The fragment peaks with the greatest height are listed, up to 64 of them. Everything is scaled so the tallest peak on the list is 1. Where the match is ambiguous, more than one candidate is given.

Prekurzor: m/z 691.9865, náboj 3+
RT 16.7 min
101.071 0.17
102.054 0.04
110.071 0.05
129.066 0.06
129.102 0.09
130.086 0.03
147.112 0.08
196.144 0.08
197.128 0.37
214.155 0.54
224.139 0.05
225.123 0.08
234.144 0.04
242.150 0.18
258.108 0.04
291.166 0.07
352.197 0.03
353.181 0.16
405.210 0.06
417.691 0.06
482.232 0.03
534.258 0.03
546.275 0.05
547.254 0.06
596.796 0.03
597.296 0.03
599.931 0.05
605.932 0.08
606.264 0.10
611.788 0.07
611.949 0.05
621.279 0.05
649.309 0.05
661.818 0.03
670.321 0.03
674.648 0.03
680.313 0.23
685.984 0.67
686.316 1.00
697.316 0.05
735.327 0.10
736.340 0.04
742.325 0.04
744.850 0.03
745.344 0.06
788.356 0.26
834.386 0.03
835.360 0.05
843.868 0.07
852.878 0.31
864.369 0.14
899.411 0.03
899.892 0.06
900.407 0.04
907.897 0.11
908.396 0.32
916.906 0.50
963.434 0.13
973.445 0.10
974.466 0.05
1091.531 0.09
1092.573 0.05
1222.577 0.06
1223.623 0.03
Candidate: QIQESEHMKVENSENGSK - very high
Modified residues: none; Formula: C83H136N26O34S; Calculated monoisotopic mass: 2072.9433 Da; Precursor error: -2.7 ppm; Bonds covered: 17 of 17; From protein: Myosin light chain kinase, smooth muscle (MYLK, Q15746); Protein positions: 1277-1294; Species: Homo sapiens; Neutral mass: 2072.938 Da
Peak labels: a1 = 101.07, E immonium = 102.05, H immonium = 110.07, y1-H2O = 129.10, y1-NH3 = 130.09, y1 = 147.11, a2 = 214.16, b2-H2O = 224.14, b2-NH3 = 225.12, y2 = 234.14, b2 = 242.15, internal QE = 258.11, y3 = 291.17, b3-H2O = 352.20, b3-NH3 = 353.18, y4 = 405.21, b7-H2O 2+ = 417.69, y5 = 534.26, y10 2+ = 546.28, b9-H2O 2+ = 547.25, b10-H2O 2+ = 596.80, b10-H2O 2+ M+1 = 597.30, y11 2+ = 611.79, y6 = 621.28, b11 2+ = 670.32, y12 2+ = 680.31, prec-H2O 3+ = 685.98, prec-NH3 3+ = 686.32, b6-H2O = 697.32, y7 = 735.33, y13 2+ = 744.85, y14 2+ = 788.36, b7-H2O = 834.39, b7-NH3 = 835.36, y15-H2O 2+ = 843.87, y15 2+ = 852.88, y8 = 864.37, y16-H2O 2+ = 907.90, y16-NH3 2+ = 908.40, y16 2+ = 916.91, y9 = 963.43, y17 2+ = 973.45, y10 = 1091.53, y11 = 1222.58

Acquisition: The biological source of the sample is Homo sapiens. Proteins were cut into peptides with trypsin. Fragmentation by HCD.